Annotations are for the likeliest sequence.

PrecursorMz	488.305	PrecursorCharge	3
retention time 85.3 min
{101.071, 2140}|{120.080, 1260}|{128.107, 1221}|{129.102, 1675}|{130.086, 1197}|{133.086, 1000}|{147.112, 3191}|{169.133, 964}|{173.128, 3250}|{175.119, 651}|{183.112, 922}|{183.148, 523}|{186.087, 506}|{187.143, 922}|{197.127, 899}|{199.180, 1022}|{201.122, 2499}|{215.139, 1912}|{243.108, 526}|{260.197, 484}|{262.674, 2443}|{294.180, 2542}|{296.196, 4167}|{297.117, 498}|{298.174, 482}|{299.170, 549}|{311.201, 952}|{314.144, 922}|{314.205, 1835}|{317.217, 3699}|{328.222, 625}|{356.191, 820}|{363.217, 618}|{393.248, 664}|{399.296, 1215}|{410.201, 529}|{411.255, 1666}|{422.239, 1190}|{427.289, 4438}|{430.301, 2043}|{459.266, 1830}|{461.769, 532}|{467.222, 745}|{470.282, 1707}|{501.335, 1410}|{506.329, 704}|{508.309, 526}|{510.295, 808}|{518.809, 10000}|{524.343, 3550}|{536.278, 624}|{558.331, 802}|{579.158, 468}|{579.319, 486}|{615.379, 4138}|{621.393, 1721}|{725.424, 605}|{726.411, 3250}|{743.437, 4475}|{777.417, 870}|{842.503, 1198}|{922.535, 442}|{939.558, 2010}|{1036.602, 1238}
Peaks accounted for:
- 147.11: y1 +K
- 260.20: y2 +I
- 317.22: y3 +G
- 430.30: y4 +I
- 501.34: y5 +A
- 615.38: y6 +N
- 743.44: y7 +Q
- 842.50: y8 +V
- 939.56: y9 +P
- 470.28: y9²⁺
- 1036.60: y10 +P
- 518.81: y10²⁺
- 201.12: b2 +VT
- 314.21: b3 +L
- 427.29: b4 +L
- 524.34: b5 +P
- 621.39: b6 +P
- 129.10: y1-H2O
- 130.09: y1-NH3
- 726.41: y7-NH3
- 922.54: y9-NH3
- 461.77: y9-NH3²⁺
- 510.30: y10-NH3²⁺
- 183.11: b2-H2O
- 296.20: b3-H2O
- 506.33: b5-H2O
- 173.13: a2
- 399.30: a4
- 169.13: PV-CO internal
- 186.09: NA internal
- 187.14: TL-CO internal
- 197.13: PV internal
- 215.14: TL internal
- 243.11: QN internal
- 294.18: PPV internal
- 299.17: NAI internal
- 314.14: QNA internal
- 328.22: TLL internal
- 356.19: NAIG internal
- 422.24: PPVQ internal
- 536.28: PPVQN internal
- 101.07: Imm-Q
Proposed peptide: VTLLPPVQNAIGIK [high]
Theoretical neutral mass: 1461.8919 Da | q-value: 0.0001 | Protein: NmrA-like domain-containing protein (AXG93_1487s1260, A0A176WN54) | Stretches of unproven order: V1-T2

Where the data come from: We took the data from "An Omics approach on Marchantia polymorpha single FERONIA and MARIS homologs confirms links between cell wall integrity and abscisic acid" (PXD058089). The sample analysed here came from Marchantia polymorpha. Sample conditions: run type: fraction series; material: thallus with rhizoids; pooled conditions: Tak-1, Tak-2, Mpfer-1, Mpmri-1; extract: strong cation exchange fractionation; fraction: SCX fraction 5. For digestion, trypsin was used. The instrument was Q Exactive Plus, and the fragmentation method was HCD.